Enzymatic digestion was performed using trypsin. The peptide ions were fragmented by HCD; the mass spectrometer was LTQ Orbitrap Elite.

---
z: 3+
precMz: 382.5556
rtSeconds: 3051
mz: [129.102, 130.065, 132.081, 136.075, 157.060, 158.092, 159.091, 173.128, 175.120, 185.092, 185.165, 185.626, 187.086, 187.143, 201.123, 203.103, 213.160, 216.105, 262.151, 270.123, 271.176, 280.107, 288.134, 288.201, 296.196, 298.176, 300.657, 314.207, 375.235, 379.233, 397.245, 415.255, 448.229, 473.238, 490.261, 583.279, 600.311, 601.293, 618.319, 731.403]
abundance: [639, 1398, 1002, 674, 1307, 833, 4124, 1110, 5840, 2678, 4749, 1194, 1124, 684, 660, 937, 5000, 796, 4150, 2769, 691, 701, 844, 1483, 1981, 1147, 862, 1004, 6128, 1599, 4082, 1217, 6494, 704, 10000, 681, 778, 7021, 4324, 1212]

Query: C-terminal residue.
R = arginine.

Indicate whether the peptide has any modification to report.
No modifications to list.

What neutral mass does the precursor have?
First m/z − 1.00728, then × 3: 1144.645 Da.

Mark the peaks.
{"y1 +R": 175.120, "y2 +I": 288.201, "y3 +S": 375.235, "y4 +D": 490.261, "y5 +Q": 618.319, "y6 +L": 731.403, "b2 +IV": 213.160, "b3 +T": 314.207, "b4 +T": 415.255, "y1-NH3": 158.092, "y2-NH3": 271.176, "y4-NH3": 473.238, "y5-H2O": 600.311, "y5-NH3": 601.293, "y5-H2O 2+": 300.657, "b3-H2O": 296.196, "b4-H2O": 397.245, "a2": 185.165, "int(VT-CO)": 173.128, "int(TT-H2O)": 185.092, "int(VT)": 201.123, "int(TT)": 203.103}

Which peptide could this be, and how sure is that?
IVTTLQDSIR
Estimated confidence: 99%

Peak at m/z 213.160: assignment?
The ion b2 accounts for m/z 213.160: the first 2 residues (IV), charge 1+.

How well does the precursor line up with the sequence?
Calculated m/z: 382.5557; error: -0.2 ppm.